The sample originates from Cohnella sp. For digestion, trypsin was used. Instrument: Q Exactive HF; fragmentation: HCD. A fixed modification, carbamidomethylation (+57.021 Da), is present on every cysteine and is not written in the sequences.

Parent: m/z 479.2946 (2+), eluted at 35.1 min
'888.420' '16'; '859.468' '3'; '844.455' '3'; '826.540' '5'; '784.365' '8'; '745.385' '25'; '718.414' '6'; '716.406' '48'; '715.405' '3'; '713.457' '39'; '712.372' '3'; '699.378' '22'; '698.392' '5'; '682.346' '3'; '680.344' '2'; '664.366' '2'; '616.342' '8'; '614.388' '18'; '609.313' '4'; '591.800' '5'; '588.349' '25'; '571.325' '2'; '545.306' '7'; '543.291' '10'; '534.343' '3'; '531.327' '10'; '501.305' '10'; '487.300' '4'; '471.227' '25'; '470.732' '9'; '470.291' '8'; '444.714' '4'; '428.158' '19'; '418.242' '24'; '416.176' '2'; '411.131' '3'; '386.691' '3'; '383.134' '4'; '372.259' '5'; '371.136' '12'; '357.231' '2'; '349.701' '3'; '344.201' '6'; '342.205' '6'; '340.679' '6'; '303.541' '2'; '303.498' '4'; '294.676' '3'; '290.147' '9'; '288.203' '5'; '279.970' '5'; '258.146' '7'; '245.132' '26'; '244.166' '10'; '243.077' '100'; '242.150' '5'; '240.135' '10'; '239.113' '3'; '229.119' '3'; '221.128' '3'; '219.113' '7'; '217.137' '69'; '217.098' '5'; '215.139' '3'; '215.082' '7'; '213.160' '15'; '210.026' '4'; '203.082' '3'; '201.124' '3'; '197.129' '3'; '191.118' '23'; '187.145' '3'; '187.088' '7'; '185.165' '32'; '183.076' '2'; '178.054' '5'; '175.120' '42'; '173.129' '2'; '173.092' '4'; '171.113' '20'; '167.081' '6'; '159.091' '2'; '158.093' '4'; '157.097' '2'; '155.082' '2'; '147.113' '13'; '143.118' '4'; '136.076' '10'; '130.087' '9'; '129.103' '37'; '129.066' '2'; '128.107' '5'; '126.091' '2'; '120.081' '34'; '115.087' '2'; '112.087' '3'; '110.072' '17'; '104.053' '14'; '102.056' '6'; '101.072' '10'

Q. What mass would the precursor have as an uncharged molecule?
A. That works out to 956.575 Da: (m/z − 1.00728) × 2.

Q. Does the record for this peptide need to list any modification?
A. No modification to report.

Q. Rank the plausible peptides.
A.
* MIVIEKPK (high, 99%)

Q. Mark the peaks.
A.
ion	m/z
E immonium	102.056
M immonium	104.053
y1-H2O+	129.103
y1-NH3+	130.087
y1+	147.113
a2+	217.137
y4-H2O++	242.150
y2+	244.166
b2+	245.132
int(VIE)	342.205
b3+	344.201
y6++	357.231
y3+	372.259
precursor-H2O++	470.291
y4+	501.305
y5+	614.388
y6+	713.457
y7+	826.540

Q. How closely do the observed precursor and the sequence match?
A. Error in ppm: +1.8 (calculated m/z 479.2937).

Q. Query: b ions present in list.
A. b2 and b3.